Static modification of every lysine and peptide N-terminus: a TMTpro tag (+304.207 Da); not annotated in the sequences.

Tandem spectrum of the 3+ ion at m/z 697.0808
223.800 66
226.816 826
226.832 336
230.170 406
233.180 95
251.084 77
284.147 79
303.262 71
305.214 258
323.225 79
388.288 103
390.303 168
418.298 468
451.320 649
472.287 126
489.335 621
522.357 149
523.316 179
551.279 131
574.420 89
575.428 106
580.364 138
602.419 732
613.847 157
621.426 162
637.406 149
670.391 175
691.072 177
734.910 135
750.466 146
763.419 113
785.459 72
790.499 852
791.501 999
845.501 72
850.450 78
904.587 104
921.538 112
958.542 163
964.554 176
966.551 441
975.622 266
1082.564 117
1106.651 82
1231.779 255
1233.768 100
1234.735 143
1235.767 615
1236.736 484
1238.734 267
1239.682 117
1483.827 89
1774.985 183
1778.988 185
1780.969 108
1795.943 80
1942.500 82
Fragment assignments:
305.214	intact tag
451.320	y1
551.279	b2
613.847	b5++
621.426	y3
670.391	b6++
691.072	p-H2O+++
734.910	b7++
750.466	y4
763.419	b8++
966.551	b3-NH3
1106.651	y7
Top hit: MDKGWLEGIK
Estimated confidence: 0.99
Mods: only the fixed ones; Formula: C77[13C]21H160N16[15N]6O24S; Matched intensity: 20%; Bond coverage: 7 of 9; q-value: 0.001; Observed mass: 2088.221 Da

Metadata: Proteolysis was carried out with trypsin. Acquired on Orbitrap Fusion Lumos.